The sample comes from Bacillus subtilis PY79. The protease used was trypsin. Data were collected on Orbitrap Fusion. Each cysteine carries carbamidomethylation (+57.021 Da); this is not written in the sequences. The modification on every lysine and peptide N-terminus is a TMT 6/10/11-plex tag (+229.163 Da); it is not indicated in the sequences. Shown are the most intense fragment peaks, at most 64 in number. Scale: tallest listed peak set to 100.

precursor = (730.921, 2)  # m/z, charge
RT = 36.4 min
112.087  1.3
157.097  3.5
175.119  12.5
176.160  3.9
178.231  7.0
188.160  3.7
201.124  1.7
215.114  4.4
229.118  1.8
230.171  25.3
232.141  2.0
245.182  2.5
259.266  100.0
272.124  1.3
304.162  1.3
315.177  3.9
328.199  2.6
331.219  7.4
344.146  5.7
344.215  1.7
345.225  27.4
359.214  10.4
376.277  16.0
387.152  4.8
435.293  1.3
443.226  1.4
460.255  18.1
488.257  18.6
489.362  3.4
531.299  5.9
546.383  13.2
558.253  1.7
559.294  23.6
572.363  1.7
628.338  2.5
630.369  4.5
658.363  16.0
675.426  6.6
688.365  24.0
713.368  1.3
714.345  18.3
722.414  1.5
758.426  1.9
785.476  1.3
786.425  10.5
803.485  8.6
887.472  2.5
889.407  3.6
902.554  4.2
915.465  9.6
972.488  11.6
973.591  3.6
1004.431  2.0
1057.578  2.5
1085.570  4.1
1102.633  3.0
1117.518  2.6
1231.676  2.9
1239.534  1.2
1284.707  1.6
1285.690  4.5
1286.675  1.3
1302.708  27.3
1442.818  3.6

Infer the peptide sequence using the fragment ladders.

The neutral mass of the precursor (m/z 730.921, 2+) is 1459.827 Da.

With water plus a proton (19.018) as the starting point, the y ladder from the C-terminus reads:
y1 376.277: +357.259 = K(+229.16)
y2 489.362: +113.085 = L/I
y3 546.383: +57.021 = G
y4 675.426: +129.043 = E
y5 803.485: +128.059 = Q
y6 902.554: +99.069 = V
y7 973.591: +71.037 = A
y8 1102.633: +129.042 = E
Remainder from the last y ion to MH+: 358.20 = E with the terminal +229.16

b ladder, read from the N-terminal end, beginning with a proton (1.007):
b1 359.214: +358.207 = E with the terminal +229.16
b2 488.257: +129.043 = E
b3 559.294: +71.037 = A
b4 658.363: +99.069 = V
b5 786.425: +128.062 = Q
b6 915.465: +129.040 = E
b7 972.488: +57.023 = G
b8 1085.570: +113.082 = L/I
From the last b ion up to MH+ less water: 357.25 = K(+229.16)

Peptide match EEAVQEGIK; calc. mass 1459.829 Da. The steps do not tell L from I, so the letters chosen there are not shown by the ladders.

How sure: 99%
Peaks accounted for:
y1: 376.277
y2: 489.362
y3: 546.383
y4: 675.426
y5: 803.485
y6: 902.554
y7: 973.591
y8: 1102.633
b1: 359.214
b2: 488.257
b3: 559.294
b4: 658.363
b5: 786.425
b6: 915.465
b7: 972.488
b8: 1085.570
y5-18: 785.476
a1: 331.219
a3: 531.299
a4: 630.369
a5: 758.426
a6: 887.472
a8: 1057.578
p-17^2+: 722.414
whole tag: 230.171